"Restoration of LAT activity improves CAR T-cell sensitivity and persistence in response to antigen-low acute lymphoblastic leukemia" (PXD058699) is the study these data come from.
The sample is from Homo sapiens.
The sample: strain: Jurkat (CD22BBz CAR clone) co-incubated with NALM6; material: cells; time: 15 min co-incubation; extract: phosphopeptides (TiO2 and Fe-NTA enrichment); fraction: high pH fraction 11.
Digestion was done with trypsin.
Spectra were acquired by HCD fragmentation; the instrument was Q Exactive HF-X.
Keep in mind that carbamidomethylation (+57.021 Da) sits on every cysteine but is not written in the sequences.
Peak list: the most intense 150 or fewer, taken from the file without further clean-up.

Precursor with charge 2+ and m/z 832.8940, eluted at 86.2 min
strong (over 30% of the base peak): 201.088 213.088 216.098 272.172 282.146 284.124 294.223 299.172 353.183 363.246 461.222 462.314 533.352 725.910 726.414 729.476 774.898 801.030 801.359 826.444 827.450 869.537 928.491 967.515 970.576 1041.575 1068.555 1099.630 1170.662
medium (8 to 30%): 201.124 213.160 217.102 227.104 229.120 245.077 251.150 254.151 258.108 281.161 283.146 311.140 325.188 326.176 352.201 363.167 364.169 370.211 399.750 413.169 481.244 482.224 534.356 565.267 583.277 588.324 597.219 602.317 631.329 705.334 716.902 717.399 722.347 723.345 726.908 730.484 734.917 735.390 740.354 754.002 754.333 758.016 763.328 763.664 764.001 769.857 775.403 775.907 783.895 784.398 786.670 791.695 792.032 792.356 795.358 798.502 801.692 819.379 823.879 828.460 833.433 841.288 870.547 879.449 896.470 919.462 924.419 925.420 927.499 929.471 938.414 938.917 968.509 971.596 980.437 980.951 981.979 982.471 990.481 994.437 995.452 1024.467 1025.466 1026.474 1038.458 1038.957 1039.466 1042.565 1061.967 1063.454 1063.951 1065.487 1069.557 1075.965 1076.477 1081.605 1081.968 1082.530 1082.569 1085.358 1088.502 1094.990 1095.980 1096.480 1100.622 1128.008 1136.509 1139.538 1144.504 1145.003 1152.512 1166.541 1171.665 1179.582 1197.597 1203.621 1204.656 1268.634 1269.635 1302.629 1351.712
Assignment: QGLAETAS[+79.9663]PVAVS[+79.9663]LR[+6.0201] (0.99)
Calculated monoisotopic mass: 1663.7679 Da | Explained intensity: 32% | Organism: Homo sapiens | Observed mass: 1663.773 Da | Order not shown by the fragments: Q1-G2, P9-V10, A11-V12, L14-R15
Assigned peaks: y2 294.223 | y3 461.222 | y5 631.329 | y7 827.450 | y8 994.437 | y9 1065.487 | y10 1166.541 | y13++ 740.354 | b3 299.172 | b4 370.211 | y3-H3PO4 363.246 | y4-H3PO4 462.314 | y5-H3PO4 533.352 | y7-H3PO4 729.476 | y8-H3PO4 896.470 | y9-H3PO4 967.515 | y10-H3PO4 1068.555 | y11-H3PO4 1197.597 | y12-H3PO4 1268.634 | b3-H2O 281.161 | b3-NH3 282.146 | b4-H2O 352.201 | b4-NH3 353.183 | b5-H2O 481.244 | b5-NH3 482.224 | b6-NH3 583.277 | precursor-H3PO4++ 783.895 | precursor-H2O++ 823.879 | b3-NH3 iso1 283.146 | y5-H3PO4 iso1 534.356 | y7-H3PO4 iso1 730.484 | precursor-H3PO4++ iso1 784.398 | y7 iso1 828.460 | y10-H3PO4 iso1 1069.557 | y12-H3PO4 iso1 1269.635